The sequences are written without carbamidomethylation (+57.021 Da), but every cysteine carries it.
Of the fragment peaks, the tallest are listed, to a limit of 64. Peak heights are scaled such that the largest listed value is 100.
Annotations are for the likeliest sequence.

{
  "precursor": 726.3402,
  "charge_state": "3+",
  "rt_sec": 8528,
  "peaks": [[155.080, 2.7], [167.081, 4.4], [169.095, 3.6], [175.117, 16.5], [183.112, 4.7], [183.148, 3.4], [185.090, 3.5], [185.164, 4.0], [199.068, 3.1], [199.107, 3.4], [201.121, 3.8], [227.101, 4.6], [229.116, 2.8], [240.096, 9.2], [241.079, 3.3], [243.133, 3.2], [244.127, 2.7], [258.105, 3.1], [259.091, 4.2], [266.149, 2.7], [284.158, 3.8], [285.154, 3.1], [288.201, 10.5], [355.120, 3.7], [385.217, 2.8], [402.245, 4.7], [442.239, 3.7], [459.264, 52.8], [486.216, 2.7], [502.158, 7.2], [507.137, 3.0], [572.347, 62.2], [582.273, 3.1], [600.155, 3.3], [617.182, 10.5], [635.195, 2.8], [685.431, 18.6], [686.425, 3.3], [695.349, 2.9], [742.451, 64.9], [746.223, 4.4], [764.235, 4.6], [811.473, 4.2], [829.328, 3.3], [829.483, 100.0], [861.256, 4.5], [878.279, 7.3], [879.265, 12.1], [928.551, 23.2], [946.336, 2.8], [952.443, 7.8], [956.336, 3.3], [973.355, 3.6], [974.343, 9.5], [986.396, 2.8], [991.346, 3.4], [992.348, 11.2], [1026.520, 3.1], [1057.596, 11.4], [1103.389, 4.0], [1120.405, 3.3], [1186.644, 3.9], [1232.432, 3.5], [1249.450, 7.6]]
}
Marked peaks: y1 175.117, internal-Q[Deamidated]V-CO 201.121, internal-Q[Deamidated]V 229.116, internal-EQ[Deamidated]-H2O 241.079, internal-LE 243.133, internal-VSG 244.127, internal-EQ[Deamidated] 259.091, internal-IGN 285.154, y2 288.201, b3-H2O 355.120, y3-NH3 385.217, y3 402.245, y4-NH3 442.239, y4 459.264, internal-ENLE 486.216, b4-H2O 502.158, y5 572.347, b5-H2O 617.182, b5 635.195, y6 685.431, y7 742.451, b6-H2O 746.223, b6 764.235, y8-H2O 811.473, y8 829.483, b7-NH3 861.256, b7 878.279, y9 928.551, b8-H2O 973.355, b8-NH3 974.343, y10 1057.596, b9 1120.405, y11 1186.644, b10 1249.450
Top candidate: ENEM[Oxidation]DENLEQ[Deamidated]VSGIIGNLR [good]
Theoretical neutral mass: 2175.9954 Da
Matched intensity: 79%
Bonds covered: 14 of 18
Observed mass: 2175.999 Da
Order taken from the database: E1-D5

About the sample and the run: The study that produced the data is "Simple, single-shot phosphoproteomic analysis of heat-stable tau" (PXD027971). The study covers Macaca mulatta and Rattus norvegicus. Experimental condition: material: dorsolateral prefrontal cortex; time: 7 years of age; age group: young; extract: heat-stable fraction, TiO2 phosphopeptide enrichment. Proteins were cut into peptides with trypsin. Instrument for these spectra: Q Exactive.